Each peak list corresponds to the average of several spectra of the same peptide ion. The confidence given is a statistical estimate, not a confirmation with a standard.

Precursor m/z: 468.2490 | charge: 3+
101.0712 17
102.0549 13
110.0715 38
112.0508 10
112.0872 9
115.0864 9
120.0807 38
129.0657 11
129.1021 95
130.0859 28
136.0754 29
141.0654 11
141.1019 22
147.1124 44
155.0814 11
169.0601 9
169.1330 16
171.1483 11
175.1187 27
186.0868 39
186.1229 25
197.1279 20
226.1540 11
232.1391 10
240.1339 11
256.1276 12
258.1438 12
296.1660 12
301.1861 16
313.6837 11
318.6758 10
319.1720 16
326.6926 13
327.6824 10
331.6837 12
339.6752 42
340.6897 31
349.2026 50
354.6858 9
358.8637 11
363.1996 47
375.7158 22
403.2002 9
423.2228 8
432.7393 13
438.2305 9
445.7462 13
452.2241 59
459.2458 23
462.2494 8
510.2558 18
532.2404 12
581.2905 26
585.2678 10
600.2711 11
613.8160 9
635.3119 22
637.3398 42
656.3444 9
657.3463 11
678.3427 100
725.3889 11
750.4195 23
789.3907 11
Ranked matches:
1. PKK[Carbamidomethyl]NEAPASFEK: low, 50%
2. PKKNE[Carbamidomethyl]APASFEK: very low, 30%
3. [Carbamidomethyl]-PKKNEAPASFEK: very low, 10%
4. PK[Carbamidomethyl]KNEAPASFEK: very low, 5%
Organism: Escherichia coli
Peaks accounted for (top candidate):
102.0549  imm E
120.0807  imm F
129.1021  y1-H2O
130.0859  y1-NH3
147.1124  y1
226.1540  b2
240.1339  int. APA
256.1276  int. PAS
258.1438  y2-H2O
318.6758  b5-H2O^2
327.6824  b5^2
339.6752  y6^2
354.6858  b6-NH3^2
363.1996  b6^2
403.2002  int. PASF
423.2228  y3
510.2558  y4
532.2404  int. PASFE
581.2905  y5
678.3427  y6
725.3889  b6

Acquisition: Sample source (organism): Escherichia coli. Fragmentation was done with HCD.